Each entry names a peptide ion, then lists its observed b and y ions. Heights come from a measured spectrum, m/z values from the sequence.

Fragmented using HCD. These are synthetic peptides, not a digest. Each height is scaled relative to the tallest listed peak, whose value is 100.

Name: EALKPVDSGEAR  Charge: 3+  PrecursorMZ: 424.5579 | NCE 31
175.1190 27 y1
188.1030 1 y3++
201.0870 7 b2
216.6137 2 y4++
246.1561 100 y2
260.1297 9 y5++
314.1711 1 b3
375.1987 39 y3
377.2107 1 b7++
415.7038 18 y8++
432.2201 93 y4
442.2660 2 b4
479.7513 17 y9++
519.2521 100 y5
536.2933 1 y10++
571.8118 1 y11++
634.2791 58 y6
638.3872 1 b6
733.3475 10 y7
753.4141 1 b7
830.4003 36 y8
958.4952 1 y9

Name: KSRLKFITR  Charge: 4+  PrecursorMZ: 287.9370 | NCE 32
175.1190 100 y1
276.1666 86 y2
372.2354 10 b3
389.2507 27 y3
389.2527 27 y6++
485.3195 44 b4
536.3191 12 y4
613.4144 2 b5

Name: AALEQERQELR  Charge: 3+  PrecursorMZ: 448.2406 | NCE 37
143.0815 33 b2
175.1190 61 y1
256.1656 3 b3
288.2030 93 y2
351.2063 23 y5++
385.2082 1 b4
415.7276 8 y6++
417.2456 10 y3
463.7382 1 b8++
479.7569 49 y7++
544.2782 86 y8++
545.3042 25 y4
600.8202 100 y9++
636.3387 41 y10++
701.4053 1 y5
798.4105 1 b7
830.4479 1 y6
926.4690 1 b8
958.5065 1 y7
1087.5491 1 y8

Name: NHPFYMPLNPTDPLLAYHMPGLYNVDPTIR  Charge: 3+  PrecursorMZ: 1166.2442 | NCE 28
175.1190 15 y1
252.1091 100 b2
486.3035 88 y4
659.2936 15 b5
756.8850 10 y13++
790.3341 39 b6
911.4532 14 b16++
1035.5457 31 y18++
1061.5144 29 b18++
1114.5139 15 b9
1127.0347 23 b19++
1192.1094 25 y21++
1244.6633 76 y11
1354.1992 42 y24++
1375.7039 20 y12
1419.7195 11 y25++
1427.6412 20 b12
1623.3118 30 y28++

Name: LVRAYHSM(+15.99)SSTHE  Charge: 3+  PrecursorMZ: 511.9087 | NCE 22
148.0604 64 y1
285.1194 32 y2
370.7137 100 b6++
397.6529 74 y7++
414.2298 62 b7++
466.1823 14 y8++
473.1991 6 y4
487.7475 38 b8++
531.2635 19 b9++
547.7140 6 y9++
560.2311 43 y5
574.7795 9 b10++
583.2325 5 y10++
603.3613 10 b5
625.3033 40 b11++
661.2831 5 y11++
693.8328 60 b12++
707.2665 22 y6
740.4202 42 b6
794.2985 42 y7

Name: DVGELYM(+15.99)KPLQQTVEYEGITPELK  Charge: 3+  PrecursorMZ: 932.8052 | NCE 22
215.1026 22 b2
401.1667 41 b4
486.2922 99 y4
514.2507 39 b5
587.3399 54 y5
677.3141 13 b6
700.4240 20 y6
709.8528 31 b12++
757.4454 80 y7
760.3767 49 b13++
809.9109 40 b14++
824.3495 16 b7
874.4322 83 b15++
886.4880 54 y8
922.9857 19 y16++
987.0331 19 y17++
1020.4852 29 b17++
1048.9958 27 b18++
1049.5514 72 y9
1060.5508 15 y18++
1105.5380 41 b19++
1142.0825 58 y19++
1156.0618 23 b20++
1178.5940 100 y10
1198.6245 33 y20++
1277.6624 33 y11
1290.6399 15 b11
1291.6565 35 y22++

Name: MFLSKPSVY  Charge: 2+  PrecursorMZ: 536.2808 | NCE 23
182.0812 20 y1
279.1162 66 b2
281.1496 2 y2
392.2002 14 b3
397.2263 3 y7++
445.7439 3 b8++
465.2344 11 y4
470.7606 5 y8++
479.2323 4 b4
593.3293 6 y5
607.3272 3 b5
680.3614 43 y6
791.4120 2 b7
793.4454 100 y7
890.4804 20 b8
940.5139 27 y8

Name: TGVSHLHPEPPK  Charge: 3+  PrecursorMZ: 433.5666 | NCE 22
147.1128 15 y1
159.0764 29 b2
258.1448 9 b3
284.1605 37 y5++
341.2183 22 y3
352.6899 10 y6++
366.6930 21 b7++
409.2320 11 y7++
415.2194 11 b8++
479.7407 22 b9++
521.2775 100 y9++
528.2671 20 b10++
567.3137 24 y5
570.8116 54 y10++
576.7935 12 b11++
599.3224 58 y11++
732.3787 18 b7